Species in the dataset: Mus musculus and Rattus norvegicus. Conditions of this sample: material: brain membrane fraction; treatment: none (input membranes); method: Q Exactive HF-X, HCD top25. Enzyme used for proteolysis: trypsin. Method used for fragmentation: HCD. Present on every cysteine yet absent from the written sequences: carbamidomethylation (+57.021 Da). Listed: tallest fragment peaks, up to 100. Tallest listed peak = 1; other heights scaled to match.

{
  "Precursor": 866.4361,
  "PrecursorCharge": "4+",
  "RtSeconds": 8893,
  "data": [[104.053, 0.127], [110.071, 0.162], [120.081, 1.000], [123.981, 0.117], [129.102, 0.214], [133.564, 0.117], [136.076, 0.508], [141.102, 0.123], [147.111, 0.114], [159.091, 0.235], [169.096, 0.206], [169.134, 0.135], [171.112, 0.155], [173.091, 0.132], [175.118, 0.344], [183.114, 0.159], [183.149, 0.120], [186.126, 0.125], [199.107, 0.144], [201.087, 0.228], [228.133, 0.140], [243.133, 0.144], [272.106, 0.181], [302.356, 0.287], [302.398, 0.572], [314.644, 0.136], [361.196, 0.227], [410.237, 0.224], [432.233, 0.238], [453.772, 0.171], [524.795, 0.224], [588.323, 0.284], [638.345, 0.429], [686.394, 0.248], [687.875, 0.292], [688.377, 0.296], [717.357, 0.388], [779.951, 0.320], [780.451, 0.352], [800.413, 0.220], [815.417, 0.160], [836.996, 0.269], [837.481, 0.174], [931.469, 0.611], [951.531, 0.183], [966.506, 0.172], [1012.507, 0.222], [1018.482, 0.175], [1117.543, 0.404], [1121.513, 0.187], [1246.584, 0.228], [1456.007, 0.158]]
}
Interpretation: AETPIEEFTPTPAFPALQYLESVDVEGVAWR [very likely]
Modified residues: none | Monoisotopic mass: 3461.7031 Da | Bonds covered: 11 of 30 | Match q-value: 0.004 | Protein: SH3 and multiple ankyrin repeat domains protein 3 (Shank3, Q4ACU6) | Neutral mass: 3461.715 Da | Residues the ladder does not order: A1-E2, T3-T9, P10-F14, P15-L20, S22-V23, D24-V25, G27-V28
Fragment matches:
ion	m/z
F immonium	120.08
Y immonium	136.08
PA-CO internal	141.10
W immonium	159.09
PA internal	169.10
VA internal	171.11
a2	173.09
y1	175.12
TP internal	199.11
b2	201.09
GVA internal	228.13
IE internal	243.13
y2	361.20
PALQ internal	410.24
y3	432.23
y5	588.32
PALQYL internal	686.39
y6	717.36
y8	931.47
y17++	966.51
y9-H2O	1012.51
b9	1018.48
y10	1117.54
y11	1246.58